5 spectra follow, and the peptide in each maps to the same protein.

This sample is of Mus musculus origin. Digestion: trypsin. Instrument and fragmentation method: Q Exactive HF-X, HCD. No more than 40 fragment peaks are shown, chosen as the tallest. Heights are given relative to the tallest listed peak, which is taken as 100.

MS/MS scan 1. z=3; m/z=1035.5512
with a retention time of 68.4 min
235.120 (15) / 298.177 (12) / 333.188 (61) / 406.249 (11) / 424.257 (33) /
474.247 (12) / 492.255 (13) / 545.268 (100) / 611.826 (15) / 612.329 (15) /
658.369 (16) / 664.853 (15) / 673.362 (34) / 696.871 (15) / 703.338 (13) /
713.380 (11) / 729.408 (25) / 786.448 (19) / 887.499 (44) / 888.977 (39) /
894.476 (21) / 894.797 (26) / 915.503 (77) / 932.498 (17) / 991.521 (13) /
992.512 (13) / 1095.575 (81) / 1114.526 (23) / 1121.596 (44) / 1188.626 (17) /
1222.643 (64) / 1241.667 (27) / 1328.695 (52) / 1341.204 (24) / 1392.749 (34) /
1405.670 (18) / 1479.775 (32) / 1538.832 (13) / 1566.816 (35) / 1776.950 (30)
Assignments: internal PH 235.120; internal SPL 298.177; y3 333.188; b4-H2O 406.249; b4 424.257; internal PHASV 492.255; y5 545.268; y11(2+) 611.826; b13-H2O(2+) 612.329; b6 658.369; b14(2+) 664.853; y6 673.362; y13(2+) 696.871; b15(2+) 713.380; b7 729.408; y7 786.448; y8 887.499; y17(2+) 888.977; b9 915.503; y18(2+) 932.498; y22(2+) 1095.575; y10 1121.596; y24(2+) 1188.626; y11 1222.643; b13 1241.667; b14 1328.695; y27(2+) 1341.204; y13 1392.749; y14 1479.775; b16 1538.832; y15 1566.816; y17 1776.950
Top hit: [Gln->pyro-Glu]-QAKLPHASVPSAASPLSSGLTSFTLKPDGTR (confidence 0.99)

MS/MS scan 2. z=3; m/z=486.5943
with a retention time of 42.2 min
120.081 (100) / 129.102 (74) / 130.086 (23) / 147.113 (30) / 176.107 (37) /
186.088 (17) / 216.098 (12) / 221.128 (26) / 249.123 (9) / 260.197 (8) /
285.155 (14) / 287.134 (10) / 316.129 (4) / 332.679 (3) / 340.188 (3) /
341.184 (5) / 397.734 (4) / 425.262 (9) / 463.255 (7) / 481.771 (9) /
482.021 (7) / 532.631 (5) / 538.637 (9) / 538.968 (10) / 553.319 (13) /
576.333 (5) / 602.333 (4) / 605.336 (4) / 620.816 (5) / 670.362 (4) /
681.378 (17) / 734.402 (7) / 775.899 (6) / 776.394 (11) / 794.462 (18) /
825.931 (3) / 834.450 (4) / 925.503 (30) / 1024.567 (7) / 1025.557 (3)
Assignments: immonium F 120.081; internal NA 186.088; internal TN 216.098; a2 221.128; b2 249.123; internal NAV 285.155; internal TNA 287.134; y5-NH3(2+) 332.679; y6(2+) 397.734; y3 425.262; y7(2+) 463.255; y4 553.319; y5 681.378; y6 794.462; y7 925.503; y8 1024.567
Top hit: FTNAVMLQQHIR (confidence 0.99)

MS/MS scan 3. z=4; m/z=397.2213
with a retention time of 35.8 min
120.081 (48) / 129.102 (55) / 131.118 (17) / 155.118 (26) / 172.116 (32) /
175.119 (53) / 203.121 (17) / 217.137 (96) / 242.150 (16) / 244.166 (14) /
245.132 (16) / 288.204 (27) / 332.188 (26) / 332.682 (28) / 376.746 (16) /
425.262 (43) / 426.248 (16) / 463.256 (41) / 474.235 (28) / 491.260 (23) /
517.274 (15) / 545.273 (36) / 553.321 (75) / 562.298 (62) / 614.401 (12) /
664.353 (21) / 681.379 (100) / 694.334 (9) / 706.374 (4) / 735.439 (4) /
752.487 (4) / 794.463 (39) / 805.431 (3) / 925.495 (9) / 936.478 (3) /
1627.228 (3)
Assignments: immonium F 120.081; y1 175.119; internal ML-CO 217.137; internal LQ 242.150; internal ML 245.132; y2 288.204; y5-NH3(2+) 332.682; y3 425.262; y7(2+) 463.256; b4-NH3 474.235; b4 491.260; b9(2+) 517.274; b5-NH3 545.273; y4 553.321; b5 562.298; y5-NH3 664.353; y5 681.379; b12(2+) 706.374; y6 794.463; y7 925.495
Top hit: KFTNAVMLQQHIR (confidence 0.99)

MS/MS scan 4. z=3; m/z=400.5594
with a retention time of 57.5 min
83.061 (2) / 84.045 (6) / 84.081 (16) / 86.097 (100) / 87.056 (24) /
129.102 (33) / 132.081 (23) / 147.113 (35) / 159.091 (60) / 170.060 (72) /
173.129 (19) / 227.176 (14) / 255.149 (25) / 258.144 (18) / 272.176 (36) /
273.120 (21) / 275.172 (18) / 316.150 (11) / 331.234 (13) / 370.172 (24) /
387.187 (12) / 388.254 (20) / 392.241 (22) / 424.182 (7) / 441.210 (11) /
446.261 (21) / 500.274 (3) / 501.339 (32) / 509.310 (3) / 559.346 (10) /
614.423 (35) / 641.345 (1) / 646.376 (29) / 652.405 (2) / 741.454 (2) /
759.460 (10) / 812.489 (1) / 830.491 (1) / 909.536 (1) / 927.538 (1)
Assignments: immonium K-NH3 84.081; immonium L/I 86.097; immonium N 87.056; y1-H2O 129.102; y1 147.113; b3 273.120; internal SLD 316.150; y3 331.234; b4 370.172; internal SLDA 387.187; b5-NH3 424.182; b5 441.210; y4 446.261; y5 559.346; y6 646.376; y7-H2O 741.454; y7 759.460; y8-H2O 812.489; y8 830.491; y9-H2O 909.536
Top hit: ASNPALSLDALK (confidence 0.99)

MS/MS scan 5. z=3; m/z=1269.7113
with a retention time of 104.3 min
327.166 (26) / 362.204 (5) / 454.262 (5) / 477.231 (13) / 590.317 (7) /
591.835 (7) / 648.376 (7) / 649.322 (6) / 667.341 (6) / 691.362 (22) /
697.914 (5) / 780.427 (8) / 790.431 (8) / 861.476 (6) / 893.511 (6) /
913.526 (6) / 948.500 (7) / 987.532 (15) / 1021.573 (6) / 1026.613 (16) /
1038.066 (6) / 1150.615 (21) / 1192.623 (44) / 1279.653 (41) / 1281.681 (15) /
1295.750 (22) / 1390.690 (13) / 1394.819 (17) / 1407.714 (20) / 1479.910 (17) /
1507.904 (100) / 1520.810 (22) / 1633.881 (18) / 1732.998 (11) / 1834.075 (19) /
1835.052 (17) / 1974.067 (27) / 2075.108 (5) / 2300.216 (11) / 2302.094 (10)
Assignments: internal PQT 327.166; y3 362.204; y4 477.231; y5 590.317; y6 691.362; b13(2+) 697.914; y7 790.431; y8 861.476; b8 913.526; y9 948.500; y19(2+) 987.532; b9 1026.613; y22(2+) 1150.615; y11 1192.623; y12 1279.653; y13-NH3 1390.690; b13 1394.819; y13 1407.714; a14 1479.910; b14 1507.904; y14 1520.810; y15 1633.881; b17 1834.075; y19 1974.067; y20 2075.108; y22 2300.216
Top hit: VLPNFVSRLPSALLPQTPGSVLLQSPFSAVTLDQSK (confidence 0.99)

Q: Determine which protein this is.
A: Sal-like protein 4 (Sall4, Q8BX22).

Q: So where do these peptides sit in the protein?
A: ASNPALSLDALK (280-291), QAKLPHASVPSAASPLSSGLTSFTLKPDGTR (292-322), VLPNFVSRLPSALLPQTPGSVLLQSPFSAVTLDQSK (323-358), KFTNAVMLQQHIR (641-653), FTNAVMLQQHIR (642-653).

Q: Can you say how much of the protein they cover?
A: The coverage comes to 92 of 1067 residues, or 9%.